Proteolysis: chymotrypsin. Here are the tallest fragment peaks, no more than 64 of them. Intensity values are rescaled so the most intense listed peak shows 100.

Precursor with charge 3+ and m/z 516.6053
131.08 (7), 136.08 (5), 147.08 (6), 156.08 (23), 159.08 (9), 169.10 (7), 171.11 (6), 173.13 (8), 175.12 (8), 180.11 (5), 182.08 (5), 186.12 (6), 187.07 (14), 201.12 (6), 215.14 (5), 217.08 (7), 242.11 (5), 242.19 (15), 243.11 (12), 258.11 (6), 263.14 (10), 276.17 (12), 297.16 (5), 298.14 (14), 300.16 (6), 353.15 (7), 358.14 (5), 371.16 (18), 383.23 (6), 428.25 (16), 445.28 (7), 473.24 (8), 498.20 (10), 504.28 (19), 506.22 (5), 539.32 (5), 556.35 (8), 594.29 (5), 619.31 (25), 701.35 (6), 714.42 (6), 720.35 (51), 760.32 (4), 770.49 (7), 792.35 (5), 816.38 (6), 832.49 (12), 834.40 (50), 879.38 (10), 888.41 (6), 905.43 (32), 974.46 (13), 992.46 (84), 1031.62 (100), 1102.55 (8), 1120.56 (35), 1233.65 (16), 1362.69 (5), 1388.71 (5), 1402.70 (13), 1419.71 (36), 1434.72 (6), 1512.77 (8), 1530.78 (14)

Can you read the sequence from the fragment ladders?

Precursor: m/z 516.6053; charge: 3+; neutral mass: 1546.794 Da.

y ions: C-terminus first, starting mass water plus a proton (19.018):
y(n) 504.28: +485.26 = a gap, not read here
y(n) 619.31: +115.03 = D
y(n) 720.35: +101.04 = T
y(n) 834.40: +114.05 = N
y(n) 905.43: +71.03 = A
y(n) 992.46: +87.03 = S
y(n) 1120.56: +128.10 = K
y(n) 1233.65: +113.09 = L/I
y(n) 1362.69: +129.04 = E
y(n) 1419.71: +57.02 = G
MH+ - last y ion: 128.09 = K

Start at 1.007 (a proton) and follow the b series from the N-terminus:
b2 186.12: +185.11 = a gap (could be G + K, in either order)
b4 428.25: +242.13 = a gap (could be E + L/I, or K + N, in either order)
b5 556.35: +128.10 = K
b7 714.42: +158.07 = a gap (could be A + S, or G + T, in either order)

From these steps alone: KGELKSANTD<gap 485.26>. I and L are not distinguished.

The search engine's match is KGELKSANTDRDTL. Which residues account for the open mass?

- RDTL: calculated 485.260, observed 485.26
Total: 1546.795 Da calculated, 1546.794 Da from the precursor.

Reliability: confident, 99%
Assignments: 992.46 [y9] | 720.35 [y6] | 834.40 [y7] | 1419.71 [y13] | 1120.56 [y10] | 905.43 [y8] | 619.31 [y5] | 504.28 [y4] | 428.25 [b4] | 1233.65 [y11] | 242.19 [internal LK] | 187.07 [internal GE] | 298.14 [b3-NH3] | 974.46 [y9-H2O] | 1402.70 [y13-NH3] | 159.08 [internal SA] | 556.35 [b5] | 1102.55 [y10-H2O] | 169.10 [b2-NH3] | 131.08 [internal SA-CO] | 217.08 [internal TD] | 186.12 [b2] | 816.38 [y7-H2O] | 714.42 [b7] | 300.16 [internal GEL] | 701.35 [y13-H2O 2+] | 888.41 [y8-NH3] | 1362.69 [y12] | 297.16 [b3-H2O] | 539.32 [b5-NH3] | 215.14 [y2-H2O]